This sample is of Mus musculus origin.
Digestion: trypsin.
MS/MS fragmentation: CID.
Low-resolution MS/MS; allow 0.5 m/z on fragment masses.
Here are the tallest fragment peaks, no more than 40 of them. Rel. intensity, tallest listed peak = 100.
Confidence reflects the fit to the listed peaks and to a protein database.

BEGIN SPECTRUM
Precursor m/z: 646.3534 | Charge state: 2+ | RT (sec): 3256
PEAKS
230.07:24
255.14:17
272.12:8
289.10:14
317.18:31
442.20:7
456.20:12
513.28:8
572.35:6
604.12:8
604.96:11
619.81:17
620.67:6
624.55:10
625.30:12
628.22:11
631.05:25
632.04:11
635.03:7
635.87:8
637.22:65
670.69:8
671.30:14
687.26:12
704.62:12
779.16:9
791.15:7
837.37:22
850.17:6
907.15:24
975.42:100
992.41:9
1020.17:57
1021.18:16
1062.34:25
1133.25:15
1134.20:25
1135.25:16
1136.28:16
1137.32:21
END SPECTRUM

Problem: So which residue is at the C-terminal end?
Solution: R = arginine.

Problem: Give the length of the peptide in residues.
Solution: The peptide is 9 residues long.

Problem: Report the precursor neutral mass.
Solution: 1290.692 Da, calculated as (m/z − 1.00728) × 2.

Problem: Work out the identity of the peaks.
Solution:
272.12 y2
442.20 y4
604.96 y5
791.15 y6
975.42 y8
317.18 b1
687.26 b4
850.17 b5
907.15 b6
1020.17 b7
289.10 a1
992.41 a7
637.22 precursor-H2O++
1021.18 b7 M+1

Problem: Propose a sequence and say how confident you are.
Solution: (tmt)-SPSWYGIPR [firm, 99%]

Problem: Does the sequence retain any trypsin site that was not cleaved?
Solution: The peptide contains none.

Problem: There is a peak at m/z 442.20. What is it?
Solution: Peak m/z 442.20 -> y4: the last 4 residues (GIPR), charge 1+.